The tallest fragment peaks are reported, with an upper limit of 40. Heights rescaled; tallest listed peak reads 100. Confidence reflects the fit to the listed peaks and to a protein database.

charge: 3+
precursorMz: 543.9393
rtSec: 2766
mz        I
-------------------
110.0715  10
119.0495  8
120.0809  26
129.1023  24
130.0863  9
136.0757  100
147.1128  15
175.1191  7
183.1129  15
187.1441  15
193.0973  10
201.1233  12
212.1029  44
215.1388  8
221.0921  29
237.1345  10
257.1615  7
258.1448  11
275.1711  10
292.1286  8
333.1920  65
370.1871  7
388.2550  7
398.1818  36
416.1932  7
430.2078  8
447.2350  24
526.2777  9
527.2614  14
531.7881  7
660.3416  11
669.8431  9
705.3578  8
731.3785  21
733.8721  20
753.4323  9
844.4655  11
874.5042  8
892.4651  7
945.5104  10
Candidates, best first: {"YGAFEGLHTHEIQK": "near certain"}
PTMs: none
Elemental formula: C74H108N20O22
Monoisotopic mass: 1628.7947 Da
Share of listed intensity explained: 47%
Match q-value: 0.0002
From protein: Phosphoglycerate mutase (A0A0F7SWD0)
Location: 101-114
Residues whose order the peaks leave open: F4-E5, G6-L7, H8-E11
Peak annotations: 147.1128 y1, 275.1711 y2, 388.2550 y3, 892.4651 y7, 531.7881 y9++, 669.8431 y11++, 705.3578 y12++, 733.8721 y13++, 221.0921 b2, 292.1286 b3, 129.1023 y1-H2O, 130.0863 y1-NH3, 257.1615 y2-H2O, 258.1448 y2-NH3, 193.0973 a2, 110.0715 Imm-H, 120.0809 Imm-F, 136.0757 Imm-Y

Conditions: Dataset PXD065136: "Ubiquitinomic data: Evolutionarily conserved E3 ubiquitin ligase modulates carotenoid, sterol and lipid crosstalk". This one is from Phaffia rhodozyma. Sample details: strain: CBS 6938; genotype: wild type; material: cells; time: 12 h culture; extract: K-ε-GG ubiquitin remnant peptide enrichment. Protein digestion was performed with trypsin. These are HCD spectra acquired on Q Exactive HF-X.